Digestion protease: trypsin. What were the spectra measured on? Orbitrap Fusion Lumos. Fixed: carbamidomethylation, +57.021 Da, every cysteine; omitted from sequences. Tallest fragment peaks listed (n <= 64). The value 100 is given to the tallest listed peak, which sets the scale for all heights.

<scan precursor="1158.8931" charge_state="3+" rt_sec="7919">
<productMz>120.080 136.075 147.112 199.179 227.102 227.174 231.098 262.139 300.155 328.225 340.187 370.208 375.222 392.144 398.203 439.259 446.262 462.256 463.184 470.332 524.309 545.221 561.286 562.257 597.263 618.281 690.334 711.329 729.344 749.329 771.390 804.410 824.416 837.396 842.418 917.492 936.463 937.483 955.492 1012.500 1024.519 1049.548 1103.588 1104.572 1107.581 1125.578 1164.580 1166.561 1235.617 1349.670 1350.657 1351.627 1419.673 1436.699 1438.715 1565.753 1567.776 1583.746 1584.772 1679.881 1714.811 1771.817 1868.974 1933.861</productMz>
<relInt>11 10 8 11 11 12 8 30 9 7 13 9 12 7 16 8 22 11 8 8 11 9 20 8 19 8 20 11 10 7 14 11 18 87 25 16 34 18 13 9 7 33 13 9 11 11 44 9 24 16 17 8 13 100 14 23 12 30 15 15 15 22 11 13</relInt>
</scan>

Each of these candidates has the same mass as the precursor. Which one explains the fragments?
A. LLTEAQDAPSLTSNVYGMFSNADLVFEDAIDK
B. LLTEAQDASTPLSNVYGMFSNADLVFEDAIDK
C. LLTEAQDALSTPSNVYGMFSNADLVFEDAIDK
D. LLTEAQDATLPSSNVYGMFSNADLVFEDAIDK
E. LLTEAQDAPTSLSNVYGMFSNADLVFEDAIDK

C, LLTEAQDALSTPSNVYGMFSNADLVFEDAIDK. Tally of matched b and y ions: 20 for A, 20 for B, 22 for C, 20 for D and 20 for E.

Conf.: confident
Peak assignments: 120.080 imm(F), 136.075 imm(Y), 147.112 y1, 199.179 a2, 227.174 b2, 231.098 internal-TE, 262.139 y2, 300.155 internal-DAL, 328.225 b3, 375.222 y3, 392.144 internal-FED, 398.203 internal-PSNV, 439.259 b4-H2O, 446.262 y4, 463.184 internal-FEDA, 561.286 y5, 690.334 y6, 771.390 b7, 824.416 b8-H2O, 837.396 y7, 842.418 b8, 936.463 y8, 937.483 b9-H2O, 955.492 b9, 1024.519 b10-H2O, 1049.548 y9, 1125.578 b11-H2O, 1164.580 y10, 1166.561 y21++, 1235.617 y11, 1349.670 y12, 1419.673 y13-NH3, 1436.699 y13, 1565.753 y14-H2O, 1583.746 y14, 1714.811 y15, 1771.817 y16